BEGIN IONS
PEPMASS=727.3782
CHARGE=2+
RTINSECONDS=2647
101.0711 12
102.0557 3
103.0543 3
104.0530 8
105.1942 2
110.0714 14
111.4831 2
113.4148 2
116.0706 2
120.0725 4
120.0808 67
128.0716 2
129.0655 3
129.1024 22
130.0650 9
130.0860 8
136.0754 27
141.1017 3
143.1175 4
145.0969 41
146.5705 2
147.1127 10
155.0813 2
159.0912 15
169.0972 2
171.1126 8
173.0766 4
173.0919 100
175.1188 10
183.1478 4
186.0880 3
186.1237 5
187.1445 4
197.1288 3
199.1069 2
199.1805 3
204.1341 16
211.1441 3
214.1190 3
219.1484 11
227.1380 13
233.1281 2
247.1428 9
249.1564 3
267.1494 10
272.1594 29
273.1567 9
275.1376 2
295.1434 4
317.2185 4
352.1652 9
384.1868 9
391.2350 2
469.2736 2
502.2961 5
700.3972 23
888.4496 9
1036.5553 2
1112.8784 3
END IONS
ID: TAVFFGMPTGQIGK
Confidence in the match: confident, 99%
Chemical formula: C67H104N16O18S
Calculated mass: 1452.7435 Da
Cleavages seen: 8 of 13
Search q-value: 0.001
Measured neutral mass: 1452.742 Da
Fragment assignments: b2 = 173.0919 | immonium F = 120.0808 | a2 = 145.0969 | b3 = 272.1594 | y7 = 700.3972 | y1-H2O = 129.1024 | y2 = 204.1341 | immonium Q = 101.0711 | internal VF-CO = 219.1484 | y1 = 147.1127 | internal FF-CO = 267.1494 | internal PTGQ = 384.1868 | y9 = 888.4496 | internal FFG = 352.1652 | internal VF = 247.1428 | y1-NH3 = 130.0860 | internal AV = 171.1126 | immonium M = 104.0530 | y2-H2O = 186.1237 | y5 = 502.2961 | y3 = 317.2185 | internal AV-CO = 143.1175 | internal FF = 295.1434 | internal GQ = 186.0880 | b2-H2O = 155.0813 | internal PT = 199.1069

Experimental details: Conditions of this sample: organism: bioreactor microbial community (Methylocystis, Pseudoxanthomonas, Meiothermus); treatment: methane with selenate as electron acceptor. Protease: trypsin. Instrument and fragmentation method: Q Exactive Plus, HCD.